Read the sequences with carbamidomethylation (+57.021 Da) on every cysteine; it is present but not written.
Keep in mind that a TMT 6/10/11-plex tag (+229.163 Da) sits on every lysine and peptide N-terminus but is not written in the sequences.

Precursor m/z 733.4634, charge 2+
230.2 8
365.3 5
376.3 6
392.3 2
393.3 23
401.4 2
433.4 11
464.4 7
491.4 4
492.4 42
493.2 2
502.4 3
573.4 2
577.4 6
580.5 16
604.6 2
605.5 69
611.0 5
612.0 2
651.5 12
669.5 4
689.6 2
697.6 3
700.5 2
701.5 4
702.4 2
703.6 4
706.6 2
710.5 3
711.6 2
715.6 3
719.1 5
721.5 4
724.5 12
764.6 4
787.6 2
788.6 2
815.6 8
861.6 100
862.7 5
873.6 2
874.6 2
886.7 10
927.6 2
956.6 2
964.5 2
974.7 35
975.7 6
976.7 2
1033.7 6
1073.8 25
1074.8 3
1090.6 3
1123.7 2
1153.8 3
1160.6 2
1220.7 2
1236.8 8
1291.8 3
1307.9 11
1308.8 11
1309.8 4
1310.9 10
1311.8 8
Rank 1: YVLPLAFGK
Confidence: almost certain
Also possible: none
Modifications: only the fixed ones; Chemical formula: C67[13C]8H118N12[15N]2O15; Mass error: +0.8 ppm; Cleavages seen: 8 of 8; From protein: Solute carrier family 35 member E1 (SLC35E1, Q96K37); Protein positions: 111-119; Organism: Homo sapiens; Precursor neutral mass: 1464.912 Da
Peak annotations:
230.2 8 none
365.3 5 a1
376.3 6 y1
392.3 2 none
393.3 23 b1
401.4 2 none
433.4 11 y2
464.4 7 a2
491.4 4 none
492.4 42 b2
493.2 2 b2 13C
502.4 3 none
573.4 2 none
577.4 6 a3
580.5 16 y3
604.6 2 none
605.5 69 b3
611.0 5 none
612.0 2 none
651.5 12 y4
669.5 4 none
689.6 2 none
697.6 3 none
700.5 2 none
701.5 4 none
702.4 2 none
703.6 4 none
706.6 2 none
710.5 3 none
711.6 2 none
715.6 3 none
719.1 5 none
721.5 4 none
724.5 12 p-H2O^2
764.6 4 y5
787.6 2 none
788.6 2 none
815.6 8 b5
861.6 100 y6
862.7 5 y6 13C
873.6 2 none
874.6 2 none
886.7 10 b6
927.6 2 none
956.6 2 none
964.5 2 none
974.7 35 y7
975.7 6 y7 13C
976.7 2 none
1033.7 6 b7
1073.8 25 y8
1074.8 3 y8 13C
1090.6 3 b8
1123.7 2 none
1153.8 3 none
1160.6 2 none
1220.7 2 none
1236.8 8 none
1291.8 3 none
1307.9 11 none
1308.8 11 none
1309.8 4 none
1310.9 10 none
1311.8 8 none

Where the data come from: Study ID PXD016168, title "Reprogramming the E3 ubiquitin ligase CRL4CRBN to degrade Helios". Taxonomy: Homo sapiens. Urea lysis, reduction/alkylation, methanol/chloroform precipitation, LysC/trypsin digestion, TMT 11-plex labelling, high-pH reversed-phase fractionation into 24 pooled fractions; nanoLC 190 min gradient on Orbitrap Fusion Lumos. Experimental condition: run type: fraction series; strain: Jurkat; material: cells; health: T-cell acute lymphoblastic leukemia cell line; time: 4 hours; tmt channels: vehicle (DMSO) x3, ALV1 1 µM, ALV2 1 µM; fraction: 8. The protease used was trypsin. Spectra from Orbitrap Fusion Lumos, fragmentation method CID. Expect fragment mass errors of up to 0.5 m/z.